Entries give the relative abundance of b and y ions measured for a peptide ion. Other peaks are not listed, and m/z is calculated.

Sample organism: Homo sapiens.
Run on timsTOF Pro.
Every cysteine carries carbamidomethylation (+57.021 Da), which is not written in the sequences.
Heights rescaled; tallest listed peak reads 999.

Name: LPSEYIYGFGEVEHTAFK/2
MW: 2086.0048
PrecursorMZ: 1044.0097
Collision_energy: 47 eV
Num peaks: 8
427.219 999 b4
590.282 363 b5
703.366 517 b6
732.367 985 y6
1017.500 454 y9
1164.568 426 y10
1221.590 70 y11
1384.653 77 y12

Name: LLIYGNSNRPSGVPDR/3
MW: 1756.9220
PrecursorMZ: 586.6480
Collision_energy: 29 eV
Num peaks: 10
227.175 296 b2
387.199 276 y3
503.323 316 b4
542.778 390 y10^2
543.289 293 y5
599.800 377 y11^2
628.311 999 y12^2
709.842 629 y13^2
727.373 326 y7
766.384 427 y14^2

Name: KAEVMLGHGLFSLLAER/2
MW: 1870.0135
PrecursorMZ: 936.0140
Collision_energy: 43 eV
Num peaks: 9
488.283 823 y4
559.291 999 b5
672.375 873 b6
688.399 453 y6
729.396 529 b7
866.455 462 b8
923.477 999 b9
1142.632 655 y10
1199.653 604 y11

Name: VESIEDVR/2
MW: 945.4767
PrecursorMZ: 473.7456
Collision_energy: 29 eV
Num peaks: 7
274.187 999 y2
389.214 586 y3
429.234 941 b4
518.257 941 y4
631.341 933 y5
718.373 949 y6
847.416 454 y7

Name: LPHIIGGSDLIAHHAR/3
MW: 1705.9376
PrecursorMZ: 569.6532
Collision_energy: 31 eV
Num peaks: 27
246.156 267 y2
348.203 223 b3
383.215 451 y3
409.243 543 y7^2
445.740 587 b9^2
461.287 412 b4
510.273 272 y9^2
520.274 933 y4
567.294 456 y11^2
574.371 350 b5
591.311 999 y5
594.343 486 b12^2
623.836 631 y12^2
662.872 592 b13^2
680.378 355 y13^2
704.395 166 y6
748.908 491 y14^2
817.479 403 y7
890.473 254 b9
932.506 285 y8
1003.557 337 b10
1019.538 320 y9
1076.560 377 y10
1116.641 232 b11
1133.581 364 y11
1187.678 285 b12
1246.665 197 y12

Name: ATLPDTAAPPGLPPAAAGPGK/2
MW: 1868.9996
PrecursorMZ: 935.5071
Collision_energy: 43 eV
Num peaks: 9
571.320 853 y7
599.304 797 b6
670.341 719 b7
741.378 415 b8
765.425 741 y9
935.483 999 b10
935.531 281 y11
1032.584 685 y12
1129.636 685 y13

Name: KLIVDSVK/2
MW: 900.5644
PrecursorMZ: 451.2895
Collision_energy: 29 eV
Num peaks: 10
333.213 607 y3
355.270 661 b3
448.240 761 y4
454.339 792 b4
547.309 692 y5
569.366 999 b5
656.398 661 b6
660.393 999 y6
755.466 953 b7
773.477 599 y7

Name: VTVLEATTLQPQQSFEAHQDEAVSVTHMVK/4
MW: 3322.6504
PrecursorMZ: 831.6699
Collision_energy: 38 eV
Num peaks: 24
300.192 999 b3
377.222 404 y3
413.276 530 b4
514.281 126 y4
542.318 490 b5
608.306 192 y11^2
613.356 570 b6
615.328 373 y5
714.397 429 y6
714.403 328 b7
740.864 379 y13^2
801.429 515 y7
914.438 530 y16^2
928.535 399 b9
957.954 121 y17^2
1021.984 434 y18^2
1086.013 358 y19^2
1100.577 459 y10
1134.539 298 y20^2
1198.569 282 y21^2
1215.604 343 y11
1255.111 661 y22^2
1343.662 373 y12
1474.225 45 b27^2

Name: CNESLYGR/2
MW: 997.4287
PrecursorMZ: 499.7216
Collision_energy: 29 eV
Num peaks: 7
232.140 455 y2
395.204 495 y3
404.123 311 b3
508.288 155 y4
595.320 999 y5
724.362 155 y6
838.405 348 y7

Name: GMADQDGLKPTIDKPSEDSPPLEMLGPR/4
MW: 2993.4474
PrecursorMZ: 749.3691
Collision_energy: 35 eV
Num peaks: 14
329.193 344 y3
375.133 734 b4
505.279 999 y9^2
573.318 370 y5
702.360 509 y6
762.872 417 y14^2
815.444 748 y7
884.433 628 y16^2
912.497 562 y8
916.419 503 b9
993.460 576 b19^2
1040.025 873 y19^2
1211.576 384 b23^2
1427.683 225 y13

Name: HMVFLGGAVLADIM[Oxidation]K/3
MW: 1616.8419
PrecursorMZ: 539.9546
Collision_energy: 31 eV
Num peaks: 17
258.125 315 b4^2
269.107 279 b2
294.148 463 y2
343.178 522 b6^2
368.175 365 b3
371.689 664 b7^2
407.232 266 y3
515.244 999 b4
522.259 164 y4
593.296 549 y5
628.328 181 b5
685.349 243 b6
706.380 299 y6
742.370 345 b7
805.449 519 y7
813.408 375 b8
912.476 325 b9

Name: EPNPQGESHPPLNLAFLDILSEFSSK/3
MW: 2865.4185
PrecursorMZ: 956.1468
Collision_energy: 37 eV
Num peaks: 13
537.236 999 b10^2
597.288 467 y5
642.304 638 b12^2
684.320 184 y6
735.398 723 y13^2
791.386 736 b15^2
797.404 408 y7
910.488 230 y8
921.463 749 b17^2
1025.515 309 y9
1058.060 683 y19^2
1138.599 631 y10
1215.121 959 y22^2